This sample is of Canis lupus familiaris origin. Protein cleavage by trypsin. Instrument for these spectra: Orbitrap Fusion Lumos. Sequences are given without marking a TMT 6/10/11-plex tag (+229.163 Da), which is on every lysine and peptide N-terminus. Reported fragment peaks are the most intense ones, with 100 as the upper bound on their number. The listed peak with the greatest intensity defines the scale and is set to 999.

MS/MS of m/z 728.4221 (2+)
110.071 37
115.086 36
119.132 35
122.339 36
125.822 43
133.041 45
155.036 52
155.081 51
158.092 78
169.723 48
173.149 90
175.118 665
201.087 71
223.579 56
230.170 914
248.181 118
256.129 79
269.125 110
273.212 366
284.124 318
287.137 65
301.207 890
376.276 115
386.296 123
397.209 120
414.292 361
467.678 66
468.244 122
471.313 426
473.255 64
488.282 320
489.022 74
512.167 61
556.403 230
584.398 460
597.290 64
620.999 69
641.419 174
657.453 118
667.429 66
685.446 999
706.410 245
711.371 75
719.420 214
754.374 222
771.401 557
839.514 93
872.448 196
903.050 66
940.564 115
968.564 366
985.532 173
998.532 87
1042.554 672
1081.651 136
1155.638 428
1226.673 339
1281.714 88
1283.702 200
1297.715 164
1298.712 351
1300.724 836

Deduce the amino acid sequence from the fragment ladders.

The precursor appears at m/z 728.4221 with charge 2+; its neutral mass is 1454.830 Da.

With water plus a proton (19.018) as the starting point, the y ladder from the C-terminus reads:
y1 175.118: +156.100 = R
y? 488.282: +313.164 = a gap, not read here
y? 771.401: +283.119 = perhaps P + W (order unknown)
y? 872.448: +101.047 = T
y? 985.532: +113.084 = L/I
y? 1042.554: +57.022 = G
y? 1155.638: +113.084 = L/I
Step from the final y ion to the whole peptide (MH+): 300.20 = A with the terminal +229.16

The b ladder begins at 1.007 (a proton) and is read from the N-terminus:
b1 301.207: +300.200 = A with the terminal +229.16
b2 414.292: +113.085 = L/I
b3 471.313: +57.021 = G
b4 584.398: +113.085 = L/I
b5 685.446: +101.048 = T
b7 839.514: +154.068 = perhaps G + P (order unknown)
b8 968.564: +129.050 = E
b9 1081.651: +113.087 = L/I
Gap between the last b ion and the whole peptide (MH+, less water): 356.18 = a gap, not read here

Across the two ladders, b 1081.651 to the complement of y 175.118: 200.08 = perhaps A + E, or C + P (order unknown)

These steps get as far as ALGLT[154.068 Da]EL[200.08 Da]R, leaving the gaps open. Read L as L or I.

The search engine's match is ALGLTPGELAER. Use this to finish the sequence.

154.068 Da is PG, whose residues add up to 154.074.
200.08 Da is AE, whose residues add up to 200.080.
Calculated mass 1454.830 Da; observed 1454.830 Da.

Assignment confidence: 99%
Peaks accounted for: 155.081 internal PG | 158.092 y1-NH3 | 175.118 y1 | 201.087 internal AE | 230.170 intact tag | 256.129 internal TPG | 273.212 a1 | 284.124 internal PGE | 287.137 y2-NH3 | 301.207 b1 | 386.296 a2 | 397.209 internal PGEL | 414.292 b2 | 468.244 internal PGELA | 471.313 b3 | 488.282 y4 | 556.403 a4 | 584.398 b4 | 597.290 internal PGELAE | 657.453 a5 | 667.429 b5-H2O | 685.446 b5 | 719.420 prec-H2O^2+ | 754.374 y7-NH3 | 771.401 y7 | 839.514 b7 | 872.448 y8 | 940.564 a8 | 968.564 b8 | 985.532 y9 | 1042.554 y10 | 1081.651 b9 | 1155.638 y11